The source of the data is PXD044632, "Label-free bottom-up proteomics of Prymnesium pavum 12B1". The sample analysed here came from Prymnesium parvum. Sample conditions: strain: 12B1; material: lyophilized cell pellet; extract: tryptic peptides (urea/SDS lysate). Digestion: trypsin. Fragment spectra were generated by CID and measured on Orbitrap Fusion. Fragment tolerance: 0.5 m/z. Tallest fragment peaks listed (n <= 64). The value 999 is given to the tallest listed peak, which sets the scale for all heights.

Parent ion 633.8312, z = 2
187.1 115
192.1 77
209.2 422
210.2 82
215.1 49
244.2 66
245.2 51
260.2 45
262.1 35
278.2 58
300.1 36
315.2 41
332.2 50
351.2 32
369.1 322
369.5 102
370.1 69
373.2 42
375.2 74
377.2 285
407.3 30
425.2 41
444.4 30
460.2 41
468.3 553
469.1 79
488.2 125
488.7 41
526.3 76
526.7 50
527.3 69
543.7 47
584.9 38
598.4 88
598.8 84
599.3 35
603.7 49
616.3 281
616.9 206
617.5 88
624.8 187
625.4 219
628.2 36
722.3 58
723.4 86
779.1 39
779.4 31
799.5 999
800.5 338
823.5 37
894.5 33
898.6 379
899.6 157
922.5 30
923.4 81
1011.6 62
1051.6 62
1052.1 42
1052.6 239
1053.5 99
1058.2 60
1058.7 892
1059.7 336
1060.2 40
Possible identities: {"AHC(cam)VPVDLISR": "very high"}
Mods: carbamidomethylation on C3
Molecular formula: C54H91N17O16S
Calculated mass: 1265.6550 Da
Matched intensity: 59%
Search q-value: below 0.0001
Neutral mass: 1265.648 Da
Assigned peaks: y2 at 262.1; y3 at 375.2; y4 at 488.2; y7 at 799.5; y8 at 898.6; y9 at 1058.7; y10 2+ at 598.4; b2 at 209.2; b3 at 369.1; b4 at 468.3; b7 at 779.4; y2-H2O at 244.2; b3-H2O at 351.2; precursor-H2O 2+ at 624.8; b4 isotope at 469.1; y7 isotope at 800.5; y8 isotope at 899.6; y9 isotope at 1059.7